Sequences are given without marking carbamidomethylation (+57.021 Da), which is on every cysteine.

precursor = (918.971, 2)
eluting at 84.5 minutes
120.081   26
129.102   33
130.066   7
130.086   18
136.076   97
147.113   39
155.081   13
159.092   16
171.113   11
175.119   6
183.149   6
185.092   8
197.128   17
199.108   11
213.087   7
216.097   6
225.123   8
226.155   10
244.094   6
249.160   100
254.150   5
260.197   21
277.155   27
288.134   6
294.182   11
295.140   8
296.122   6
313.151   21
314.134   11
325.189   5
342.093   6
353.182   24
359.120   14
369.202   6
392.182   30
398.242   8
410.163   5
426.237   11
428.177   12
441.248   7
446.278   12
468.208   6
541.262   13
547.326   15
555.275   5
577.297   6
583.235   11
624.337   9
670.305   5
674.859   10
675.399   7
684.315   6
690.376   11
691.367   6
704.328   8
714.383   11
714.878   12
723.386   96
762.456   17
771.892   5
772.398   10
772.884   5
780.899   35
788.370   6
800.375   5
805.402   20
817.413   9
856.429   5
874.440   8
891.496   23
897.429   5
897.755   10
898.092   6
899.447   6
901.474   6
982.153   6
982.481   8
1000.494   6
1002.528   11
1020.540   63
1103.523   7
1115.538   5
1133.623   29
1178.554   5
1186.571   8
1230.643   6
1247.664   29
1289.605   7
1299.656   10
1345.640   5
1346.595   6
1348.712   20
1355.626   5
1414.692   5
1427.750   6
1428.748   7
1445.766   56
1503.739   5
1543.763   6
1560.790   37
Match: YIDPTNIEESKTWLK, 0.99
Mods: none
Elemental formula: C84H129N19O27
Backbone bonds with an ion: 12 of 14
Neutral mass: 1835.927 Da
Peptide ends: one end was not made by the enzyme
Peaks accounted for:
129.102: y1-H2O
130.086: y1-NH3
136.076: imm. Y
147.113: y1
159.092: imm. W
171.113: internal-PT-CO
185.092: internal-DP-CO
199.108: internal-PT
213.087: internal-DP
216.097: internal-TN
249.160: a2
260.197: y2
277.155: b2
288.134: internal-TW
295.140: internal-PTN-H2O
296.122: internal-DPT-H2O
313.151: internal-PTN
314.134: internal-DPT
392.182: b3
426.237: internal-PTNI
428.177: internal-DPTN
446.278: y3
547.326: y4
555.275: internal-PTNIE
624.337: y10++
674.859: y11++
704.328: b6
714.383: y12-H2O++
714.878: y12-NH3++
723.386: y12++
762.456: y6
771.892: y13-H2O++
780.899: y13++
817.413: b7
891.496: y7
1002.528: y8-H2O
1020.540: y8
1133.623: y9
1230.643: y10-NH3
1247.664: y10
1348.712: y11
1427.750: y12-H2O
1428.748: y12-NH3
1445.766: y12
1543.763: y13-NH3
1560.790: y13

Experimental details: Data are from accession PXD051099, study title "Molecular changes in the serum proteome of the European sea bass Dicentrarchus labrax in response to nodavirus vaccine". The sample comes from Dicentrarchus labrax. Sample details: material: blood serum. Digestion enzyme: trypsin. For these measurements the instrument was Orbitrap Exploris 480.